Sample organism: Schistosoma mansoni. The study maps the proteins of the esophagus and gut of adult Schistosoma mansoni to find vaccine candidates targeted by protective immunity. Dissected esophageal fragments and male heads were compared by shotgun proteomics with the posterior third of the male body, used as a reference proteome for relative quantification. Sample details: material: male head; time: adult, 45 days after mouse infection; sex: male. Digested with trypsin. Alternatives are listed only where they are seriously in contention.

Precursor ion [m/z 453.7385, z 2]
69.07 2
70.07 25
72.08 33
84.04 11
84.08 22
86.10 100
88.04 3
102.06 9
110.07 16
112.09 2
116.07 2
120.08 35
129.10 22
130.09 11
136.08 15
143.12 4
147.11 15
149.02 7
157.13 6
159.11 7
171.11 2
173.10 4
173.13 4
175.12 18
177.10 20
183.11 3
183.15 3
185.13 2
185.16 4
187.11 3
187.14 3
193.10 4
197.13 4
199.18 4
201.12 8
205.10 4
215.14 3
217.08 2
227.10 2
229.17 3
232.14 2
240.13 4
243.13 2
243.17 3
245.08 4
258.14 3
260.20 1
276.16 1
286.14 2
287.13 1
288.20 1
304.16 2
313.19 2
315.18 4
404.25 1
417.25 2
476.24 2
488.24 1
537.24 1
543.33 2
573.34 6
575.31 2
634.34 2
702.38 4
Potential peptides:
1) GFEGVIER (confidence 0.98)
Mods: none
Elemental formula: C40H63N11O13
Bond coverage: 5 of 7
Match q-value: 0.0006
Precursor neutral mass: 905.462 Da
Order not shown by the fragments: G1-F2, G4-V5
Annotated peaks: 72.08 Imm-V; 84.04 Imm-E-H2O; 86.10 Imm-L/I; 102.06 Imm-E; 112.09 Imm-R-NH3; 120.08 Imm-F; 175.12 y1; 177.10 a2; 205.10 b2; 215.14 int(IE-CO); 243.13 int(IE); 286.14 int(EGV); 287.13 y2-NH3; 304.16 y2; 417.25 y3; 573.34 y5; 702.38 y6